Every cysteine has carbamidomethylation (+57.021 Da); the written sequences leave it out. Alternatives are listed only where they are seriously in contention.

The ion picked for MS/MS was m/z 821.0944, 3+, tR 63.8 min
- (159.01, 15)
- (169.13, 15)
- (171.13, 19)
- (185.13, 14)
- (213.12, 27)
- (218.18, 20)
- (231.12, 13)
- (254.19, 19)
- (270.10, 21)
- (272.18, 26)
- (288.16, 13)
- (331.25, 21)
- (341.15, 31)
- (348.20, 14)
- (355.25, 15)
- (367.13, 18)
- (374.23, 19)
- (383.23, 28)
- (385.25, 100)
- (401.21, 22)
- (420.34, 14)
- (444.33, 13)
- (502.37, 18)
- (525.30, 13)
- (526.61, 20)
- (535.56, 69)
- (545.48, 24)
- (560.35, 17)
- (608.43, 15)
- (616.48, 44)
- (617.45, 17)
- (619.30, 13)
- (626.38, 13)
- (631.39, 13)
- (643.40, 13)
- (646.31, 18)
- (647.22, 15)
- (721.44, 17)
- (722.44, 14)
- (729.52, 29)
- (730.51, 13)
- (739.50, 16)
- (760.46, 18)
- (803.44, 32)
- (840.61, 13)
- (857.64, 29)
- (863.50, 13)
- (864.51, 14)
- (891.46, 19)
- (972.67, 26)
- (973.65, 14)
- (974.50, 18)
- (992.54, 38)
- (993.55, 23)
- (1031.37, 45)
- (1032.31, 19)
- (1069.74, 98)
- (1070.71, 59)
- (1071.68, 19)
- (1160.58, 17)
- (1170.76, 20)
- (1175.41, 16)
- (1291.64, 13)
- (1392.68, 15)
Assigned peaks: y2 = 218.18 | y3 = 331.25 | y4 = 444.33 | y5 = 545.48 | y6 = 616.48 | y7 = 729.52 | y8 = 857.64 | y9 = 972.67 | y10 = 1069.74 | y10²⁺ = 535.56 | y11 = 1170.76 | y18²⁺ = 1031.37 | b2 = 171.13 | b3 = 272.18 | b4 = 401.21 | b10 = 1160.58 | b11 = 1291.64 | b11²⁺ = 646.31 | b12 = 1392.68 | y8-NH3 = 840.61 | b3-H2O = 254.19 | b4-H2O = 383.23 | y6 isotope = 617.45 | y7 isotope = 730.51 | y9 isotope = 973.65 | y10 isotope = 1070.71
Peptide call: IGTEPFEKEEMTPDQLATLLAK (confidence 0.99)
Modified residues: none
Calculated monoisotopic mass: 2460.2458 Da
Error: +6.3 ppm
Share of listed intensity explained: 49%
Bonds covered: 14 of 21
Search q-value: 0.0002
Organism: Trypanosoma brucei

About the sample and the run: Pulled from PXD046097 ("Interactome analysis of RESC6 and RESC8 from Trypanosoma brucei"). Source species: Trypanosoma brucei. Recorded for this sample: strain: procyclic form 29-13; material: mitochondrial extract; extract: streptavidin pulldown of biotinylated proteins; genotype: RESC6-TurboID, RESC14 RNAi. Digestion protease: trypsin. Data were collected with HCD fragmentation on Orbitrap Fusion Lumos. Fragment tolerance: 0.5 m/z.